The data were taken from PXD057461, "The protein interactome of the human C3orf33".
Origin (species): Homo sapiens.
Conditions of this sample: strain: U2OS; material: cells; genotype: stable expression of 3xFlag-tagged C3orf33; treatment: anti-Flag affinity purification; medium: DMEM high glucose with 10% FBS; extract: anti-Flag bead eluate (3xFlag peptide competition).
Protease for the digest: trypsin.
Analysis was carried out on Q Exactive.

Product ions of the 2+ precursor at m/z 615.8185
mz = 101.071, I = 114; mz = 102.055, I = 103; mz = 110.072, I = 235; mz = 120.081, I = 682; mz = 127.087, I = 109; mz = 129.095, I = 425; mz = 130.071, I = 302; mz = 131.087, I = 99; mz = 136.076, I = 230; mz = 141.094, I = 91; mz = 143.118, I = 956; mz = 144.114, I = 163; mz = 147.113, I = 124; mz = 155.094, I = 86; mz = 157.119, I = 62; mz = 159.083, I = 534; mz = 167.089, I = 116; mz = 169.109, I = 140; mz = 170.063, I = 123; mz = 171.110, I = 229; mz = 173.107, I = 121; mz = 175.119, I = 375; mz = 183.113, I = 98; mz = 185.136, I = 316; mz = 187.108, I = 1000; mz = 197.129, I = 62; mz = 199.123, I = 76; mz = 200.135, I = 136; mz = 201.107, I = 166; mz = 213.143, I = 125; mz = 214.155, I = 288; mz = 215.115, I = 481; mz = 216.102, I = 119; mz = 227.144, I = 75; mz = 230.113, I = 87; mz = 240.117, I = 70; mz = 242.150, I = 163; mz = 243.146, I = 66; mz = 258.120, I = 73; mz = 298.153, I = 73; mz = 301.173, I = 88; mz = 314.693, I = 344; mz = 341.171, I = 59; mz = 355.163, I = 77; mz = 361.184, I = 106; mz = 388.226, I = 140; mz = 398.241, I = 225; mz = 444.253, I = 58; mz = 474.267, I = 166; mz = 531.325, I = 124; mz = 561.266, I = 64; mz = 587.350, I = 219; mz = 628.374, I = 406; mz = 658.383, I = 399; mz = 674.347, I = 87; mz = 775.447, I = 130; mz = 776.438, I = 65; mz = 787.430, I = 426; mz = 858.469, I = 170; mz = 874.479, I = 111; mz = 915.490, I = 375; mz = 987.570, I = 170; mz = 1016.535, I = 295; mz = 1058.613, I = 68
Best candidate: DVTGAEALLE[Carbamidomethyl]R
Confidence in the match: good
Runners-up: nothing close
Modified residues: carbamidomethylation on E10
Precursor mass error: -2.2 ppm
Intensity explained: 29%
Bonds covered: 9 of 10
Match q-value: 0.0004
Source protein: Spectrin alpha chain, non-erythrocytic 1 (SPTAN1, Q13813)
Taxon: Homo sapiens
Observed mass: 1229.622 Da
Fragment annotation:
imm. E 102.06
y1 175.12
a2 187.11
internal TGA 230.11
b4-H2O 355.16
y2 361.18
y3 474.27
y4 587.35
y5 658.38
y6 787.43
y7 858.47
y8 915.49
y9 1016.54